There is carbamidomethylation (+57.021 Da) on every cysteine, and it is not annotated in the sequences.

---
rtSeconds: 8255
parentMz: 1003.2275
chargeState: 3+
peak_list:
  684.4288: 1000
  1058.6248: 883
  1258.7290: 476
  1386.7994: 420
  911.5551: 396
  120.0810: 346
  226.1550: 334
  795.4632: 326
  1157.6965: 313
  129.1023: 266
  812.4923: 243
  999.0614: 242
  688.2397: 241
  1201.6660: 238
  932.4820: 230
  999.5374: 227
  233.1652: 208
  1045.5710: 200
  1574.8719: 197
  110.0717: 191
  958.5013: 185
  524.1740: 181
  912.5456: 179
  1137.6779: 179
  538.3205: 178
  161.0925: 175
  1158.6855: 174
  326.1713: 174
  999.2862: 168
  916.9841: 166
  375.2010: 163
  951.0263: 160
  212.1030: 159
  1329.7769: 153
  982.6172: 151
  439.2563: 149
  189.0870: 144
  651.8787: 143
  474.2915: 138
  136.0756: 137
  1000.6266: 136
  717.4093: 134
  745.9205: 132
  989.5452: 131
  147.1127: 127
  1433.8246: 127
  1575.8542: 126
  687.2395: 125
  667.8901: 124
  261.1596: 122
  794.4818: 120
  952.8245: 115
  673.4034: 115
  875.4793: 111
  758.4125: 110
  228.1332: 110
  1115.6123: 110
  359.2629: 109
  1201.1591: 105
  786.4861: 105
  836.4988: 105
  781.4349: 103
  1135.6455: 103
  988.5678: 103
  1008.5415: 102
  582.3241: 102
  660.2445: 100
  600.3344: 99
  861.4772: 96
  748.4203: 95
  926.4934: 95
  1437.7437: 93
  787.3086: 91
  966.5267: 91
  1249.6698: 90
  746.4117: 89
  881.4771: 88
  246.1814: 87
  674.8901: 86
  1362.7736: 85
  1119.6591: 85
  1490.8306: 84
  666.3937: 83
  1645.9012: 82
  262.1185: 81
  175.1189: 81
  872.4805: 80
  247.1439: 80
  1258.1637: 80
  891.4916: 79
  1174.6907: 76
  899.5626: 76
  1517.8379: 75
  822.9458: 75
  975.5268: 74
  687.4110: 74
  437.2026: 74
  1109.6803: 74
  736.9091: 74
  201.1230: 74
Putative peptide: TSPKSVKFLFGGLAGMGATVFVQPLDLVK, secure
Calculated monoisotopic mass: 3006.6616 Da
Error: -0.3 ppm
Bonds covered: 18 of 28
Organism: Mus musculus
Precursor neutral mass: 3006.661 Da
Assigned peaks:
imm. F: 120.0810
y1-H2O+: 129.1023
y1+: 147.1127
a2+: 161.0925
b2+: 189.0870
internal TV: 201.1230
internal PK: 226.1550
internal VQ: 228.1332
internal FL-CO: 233.1652
y2+: 246.1814
internal VF: 247.1439
internal FL: 261.1596
internal FGG: 262.1185
internal PLD: 326.1713
y3+: 359.2629
internal FVQ: 375.2010
internal PLDL: 439.2563
y4+: 474.2915
internal PLDLV: 538.3205
b6-H2O+: 582.3241
b6+: 600.3344
y6+: 684.4288
b14++: 717.4093
b15-H2O++: 736.9091
b15++: 745.9205
y7-H2O+: 794.4818
y7-NH3+: 795.4632
y7+: 812.4923
b18++: 875.4793
y8+: 911.5551
b19-H2O++: 916.9841
b20-H2O++: 966.5267
b20++: 975.5268
y9+: 1058.6248
b10+: 1135.6455
y10+: 1157.6965
y11+: 1258.7290
y12+: 1329.7769
b13+: 1362.7736
y13+: 1386.7994
b14+: 1433.8246
b15+: 1490.8306
y14+: 1517.8379
y15+: 1574.8719
y16+: 1645.9012

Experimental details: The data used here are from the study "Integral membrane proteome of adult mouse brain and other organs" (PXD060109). Sample species: Mus musculus. Recorded for this sample: genotype: wild type; material: heart; extract: integral membrane fraction (carbonate-extracted); time: adult. Digest: trypsin.